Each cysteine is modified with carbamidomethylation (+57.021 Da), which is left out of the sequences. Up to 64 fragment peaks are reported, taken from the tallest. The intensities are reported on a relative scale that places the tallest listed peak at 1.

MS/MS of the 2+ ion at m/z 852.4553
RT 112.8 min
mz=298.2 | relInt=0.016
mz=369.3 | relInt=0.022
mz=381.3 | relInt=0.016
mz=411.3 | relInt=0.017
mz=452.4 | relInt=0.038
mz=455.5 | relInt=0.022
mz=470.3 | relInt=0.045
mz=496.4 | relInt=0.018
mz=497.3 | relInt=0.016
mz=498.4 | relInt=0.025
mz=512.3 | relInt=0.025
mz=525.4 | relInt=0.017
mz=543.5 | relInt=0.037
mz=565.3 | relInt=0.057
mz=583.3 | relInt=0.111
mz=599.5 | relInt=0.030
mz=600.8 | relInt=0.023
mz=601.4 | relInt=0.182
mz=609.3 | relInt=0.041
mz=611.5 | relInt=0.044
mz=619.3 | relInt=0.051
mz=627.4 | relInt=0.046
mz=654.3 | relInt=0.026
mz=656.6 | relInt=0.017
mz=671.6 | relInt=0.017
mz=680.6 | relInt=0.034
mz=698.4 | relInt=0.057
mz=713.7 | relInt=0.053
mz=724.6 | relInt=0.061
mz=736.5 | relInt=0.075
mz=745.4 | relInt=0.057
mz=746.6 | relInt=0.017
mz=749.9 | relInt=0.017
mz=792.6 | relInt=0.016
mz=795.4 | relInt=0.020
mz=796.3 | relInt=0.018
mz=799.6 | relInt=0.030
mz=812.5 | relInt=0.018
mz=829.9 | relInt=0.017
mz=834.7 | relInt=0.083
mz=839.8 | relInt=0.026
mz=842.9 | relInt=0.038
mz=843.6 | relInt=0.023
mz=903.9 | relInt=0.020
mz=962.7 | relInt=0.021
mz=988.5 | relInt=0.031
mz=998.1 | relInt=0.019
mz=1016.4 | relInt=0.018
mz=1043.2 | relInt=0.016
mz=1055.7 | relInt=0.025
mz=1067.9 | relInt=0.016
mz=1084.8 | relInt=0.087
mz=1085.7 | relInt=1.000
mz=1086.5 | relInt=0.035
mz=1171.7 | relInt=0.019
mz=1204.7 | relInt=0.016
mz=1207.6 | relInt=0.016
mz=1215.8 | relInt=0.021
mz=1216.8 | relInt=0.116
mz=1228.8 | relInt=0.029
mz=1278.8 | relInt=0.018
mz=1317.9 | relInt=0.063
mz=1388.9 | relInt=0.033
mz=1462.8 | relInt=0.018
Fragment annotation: 611.5 y_6, 724.6 y_7, 1085.7 y_10, 543.5 y_10++, 1216.8 y_11, 1317.9 y_12, 1388.9 y_13, 619.3 b_6, 1278.8 b_12, 369.3 b_4-H2O, 470.3 b_5-H2O, 601.4 b_6-H2O, 698.4 b_7-H2O, 799.6 b_8-H2O, 962.7 b_9-H2O, 843.6 precursor-H2O++
Candidate: TLTATMPTYLNALAGR(+10.01), probability 99%
Modifications: a heavy SILAC label on R16; Cleavages seen: 7 of 15; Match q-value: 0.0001; Protein match: Protein translocase subunit SecA 1 (secA1, A6QF62); Protein positions: 113-128; Protein's organism: Staphylococcus aureus; Observed mass: 1702.896 Da; Residues whose order the peaks leave open: T1-T3, P7-Y9, N11-A12, L13-R16

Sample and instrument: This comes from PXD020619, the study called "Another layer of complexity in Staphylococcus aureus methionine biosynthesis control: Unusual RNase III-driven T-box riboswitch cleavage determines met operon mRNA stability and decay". Species sampled: Staphylococcus aureus subsp. aureus str. Newman. Protein digestion was performed with trypsin. Method used for fragmentation: CID. Expect fragment mass errors of up to 0.5 m/z.